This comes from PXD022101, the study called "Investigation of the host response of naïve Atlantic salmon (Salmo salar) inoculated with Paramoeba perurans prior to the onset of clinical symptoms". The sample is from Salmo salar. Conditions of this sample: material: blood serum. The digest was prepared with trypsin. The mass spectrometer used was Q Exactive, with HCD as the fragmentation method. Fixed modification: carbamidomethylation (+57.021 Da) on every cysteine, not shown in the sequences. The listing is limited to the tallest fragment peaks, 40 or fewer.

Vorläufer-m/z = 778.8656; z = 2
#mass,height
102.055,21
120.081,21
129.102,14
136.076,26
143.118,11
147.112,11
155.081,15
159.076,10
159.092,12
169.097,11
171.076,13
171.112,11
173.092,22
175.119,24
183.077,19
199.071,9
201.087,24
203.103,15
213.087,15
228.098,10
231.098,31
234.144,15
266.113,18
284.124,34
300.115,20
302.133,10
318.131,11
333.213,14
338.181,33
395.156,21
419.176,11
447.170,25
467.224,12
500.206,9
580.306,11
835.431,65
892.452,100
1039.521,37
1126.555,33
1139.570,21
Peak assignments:
- 175.119: y(1)
- 338.181: y(2)
- 467.224: y(3)
- 580.306: y(4)
- 835.431: y(7)
- 892.452: y(8)
- 1039.521: y(9)
- 1126.555: y(10)
- 201.087: b(2)
- 302.133: b(3)
- 183.077: b(2)-H2O
- 284.124: b(3)-H2O
- 102.055: a(1)
- 173.092: a(2)
- 155.081: int. GP
- 159.076: int. GT
- 203.103: int. TE-CO
- 213.087: int. TE-H2O
- 231.098: int. TE
- 318.131: int. TES
- 120.081: F immonium
- 136.076: Y immonium
Best match: EATESFGPGTIEYR (high, 99%)
Elemental formula: C68H101N17O25 | Theoretical neutral mass: 1555.7155 Da | Precursor mass error: +0.8 ppm | Intensity explained: 70% | Bonds covered: 10 of 13 | From protein: Pyruvate kinase (pk, B5DGU1) | Species: Salmo salar